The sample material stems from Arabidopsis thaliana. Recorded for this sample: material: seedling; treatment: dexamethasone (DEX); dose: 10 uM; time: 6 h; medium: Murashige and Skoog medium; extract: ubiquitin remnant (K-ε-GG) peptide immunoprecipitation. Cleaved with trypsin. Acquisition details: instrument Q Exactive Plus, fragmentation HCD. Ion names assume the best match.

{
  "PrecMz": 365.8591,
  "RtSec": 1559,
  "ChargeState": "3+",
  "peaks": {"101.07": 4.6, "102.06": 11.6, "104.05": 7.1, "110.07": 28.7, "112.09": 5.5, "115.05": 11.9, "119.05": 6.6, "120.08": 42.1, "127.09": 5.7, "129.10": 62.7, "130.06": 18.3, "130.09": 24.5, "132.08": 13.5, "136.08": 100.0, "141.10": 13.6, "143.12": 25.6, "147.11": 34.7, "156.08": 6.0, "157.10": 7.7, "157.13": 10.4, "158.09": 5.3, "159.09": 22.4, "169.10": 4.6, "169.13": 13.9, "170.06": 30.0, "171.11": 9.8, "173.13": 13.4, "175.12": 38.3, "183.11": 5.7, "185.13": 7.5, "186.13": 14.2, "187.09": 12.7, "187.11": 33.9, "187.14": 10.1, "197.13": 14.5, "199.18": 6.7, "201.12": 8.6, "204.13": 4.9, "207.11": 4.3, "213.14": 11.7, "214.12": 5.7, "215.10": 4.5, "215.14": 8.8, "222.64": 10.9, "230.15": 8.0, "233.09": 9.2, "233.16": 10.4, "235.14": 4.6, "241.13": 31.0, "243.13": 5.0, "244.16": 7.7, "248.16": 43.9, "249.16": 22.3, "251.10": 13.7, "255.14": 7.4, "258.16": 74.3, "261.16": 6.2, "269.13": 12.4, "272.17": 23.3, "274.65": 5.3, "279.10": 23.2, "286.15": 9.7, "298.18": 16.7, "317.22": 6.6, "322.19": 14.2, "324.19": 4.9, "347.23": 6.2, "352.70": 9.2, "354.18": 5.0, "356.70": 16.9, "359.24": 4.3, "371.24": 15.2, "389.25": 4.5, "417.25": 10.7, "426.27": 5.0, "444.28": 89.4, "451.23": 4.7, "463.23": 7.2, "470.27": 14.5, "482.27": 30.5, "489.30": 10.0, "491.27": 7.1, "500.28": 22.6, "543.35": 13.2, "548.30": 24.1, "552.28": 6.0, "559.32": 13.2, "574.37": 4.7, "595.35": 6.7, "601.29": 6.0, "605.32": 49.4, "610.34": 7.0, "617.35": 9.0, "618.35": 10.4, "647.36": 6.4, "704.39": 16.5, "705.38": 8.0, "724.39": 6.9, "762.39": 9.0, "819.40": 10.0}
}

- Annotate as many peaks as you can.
  * 175.12 = y(1) +R
* 417.25 = y(2) +K[GG]
* 548.30 = y(3) +M
* 274.65 = y(3)++
* 605.32 = y(4) +G
* 704.39 = y(5) +V
* 352.70 = y(5)++
* 819.40 = y(6) +D
* 158.09 = y(1)-NH3
* 249.16 = a(2)
* 104.05 = imm(M)
* 112.09 = imm(R-NH3)
* 136.08 = imm(Y)

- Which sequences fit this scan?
  IYDVGMK[GG]R
Confidence: almost certain, 99%
Not ruled out: nothing close

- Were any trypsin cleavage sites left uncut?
  The peptide contains none.

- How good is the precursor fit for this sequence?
  The error is +1.1 ppm, given a calculated m/z of 365.8587.